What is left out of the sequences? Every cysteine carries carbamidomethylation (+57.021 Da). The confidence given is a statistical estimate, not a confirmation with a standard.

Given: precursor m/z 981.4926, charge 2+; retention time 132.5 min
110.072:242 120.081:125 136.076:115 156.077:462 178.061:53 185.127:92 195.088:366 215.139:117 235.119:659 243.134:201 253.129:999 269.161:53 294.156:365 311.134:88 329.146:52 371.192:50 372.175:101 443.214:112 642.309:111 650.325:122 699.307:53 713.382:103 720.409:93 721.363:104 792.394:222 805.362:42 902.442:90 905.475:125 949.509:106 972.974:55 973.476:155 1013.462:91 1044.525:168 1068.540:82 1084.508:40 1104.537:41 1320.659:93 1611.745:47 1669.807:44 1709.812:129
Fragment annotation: 156.08 is y1, 253.13 is y2, 902.44 is y8, 973.48 is y9, 1044.53 is y10, 1320.66 is y12, 243.13 is b2, 372.18 is b3, 443.21 is b4, 642.31 is b6, 805.36 is b7, 235.12 is y2-H2O, 215.14 is a2, 972.97 is prec-NH3++, 185.13 is int LA, 311.13 is int EAQ-H2O, 329.15 is int EAQ, 110.07 is imm H, 136.08 is imm Y
Possible sequences:
  LEEAQAYLAAGQHDLVPH [very strong]
Mods: none | Chemical formula: C87H132N24O28 | Calculated mass: 1960.9643 Da | Precursor error: +3.2 ppm | Intensity explained: 62% | Bond coverage: 10 of 17 | Neutral mass: 1960.971 Da

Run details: In terms of species, the sample is from Homo sapiens. Conditions of this sample: material: formalin-fixed paraffin-embedded tumor tissue; clinical group: diffuse large B-cell lymphoma; mixed: patient tumor and super-SILAC cell line standard; extract: tryptic peptides, strong anion exchange fractionation. MS/MS fragmentation: HCD.